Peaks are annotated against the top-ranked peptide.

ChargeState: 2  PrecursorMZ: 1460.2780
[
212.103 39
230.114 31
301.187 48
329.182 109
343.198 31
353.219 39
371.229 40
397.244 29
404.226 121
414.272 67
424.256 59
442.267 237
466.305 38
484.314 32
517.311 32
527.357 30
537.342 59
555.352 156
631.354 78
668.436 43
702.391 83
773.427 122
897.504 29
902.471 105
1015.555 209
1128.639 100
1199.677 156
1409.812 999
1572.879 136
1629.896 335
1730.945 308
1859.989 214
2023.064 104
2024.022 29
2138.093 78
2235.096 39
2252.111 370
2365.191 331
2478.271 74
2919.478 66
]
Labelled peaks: y4 (404.226), y5 +I (517.311), y6 +N (631.354), y7 +A (702.391), y8 +A (773.427), y9 +E (902.471), y10 +L (1015.555), y11 +I (1128.639), y12 +A (1199.677), y14 +PI (1409.812), y15 +Y (1572.879), y16 +G (1629.896), y17 +T (1730.945), y18 +E (1859.989), y19 +Y (2023.064), y20 +D (2138.093), y21 +N (2252.111), y22 +L (2365.191), y23 +I (2478.271), b3 +ASA (230.114), b4 +V (329.182), b5 +L (442.267), b6 +I (555.352), b7 +L (668.436), b9 +ND (897.504), y21-NH3 (2235.096), b3-H2O (212.103), b5-H2O (424.256), b6-H2O (537.342), a4 (301.187), a5 (414.272), a6 (527.357), internal-ISAA (343.198), internal-SAVL (371.229)
Likeliest peptide: ASAVLILNDYETGYPIAILEAANISAAR
Match probability: 99%
PTMs: none
Elemental formula: C131H211N33O42
Mass error: +0.9 ppm
Share of listed intensity explained: 96%
Bonds covered: 21 of 27
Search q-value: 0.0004
Neutral mass: 2918.541 Da
Order not fixed by the main ion series: A1-A3, P15-I16, S25-R28

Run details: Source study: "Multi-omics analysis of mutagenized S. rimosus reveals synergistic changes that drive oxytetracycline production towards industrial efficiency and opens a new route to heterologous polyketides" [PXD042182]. The sample originates from Streptomyces rimosus subsp. rimosus. Conditions of this sample: material: cells. The proteins had been digested by trypsin. The measurements were made on Q Exactive HF. The peak lists were processed by MaxQuant, which moves fragments of known charge to their 1+ m/z.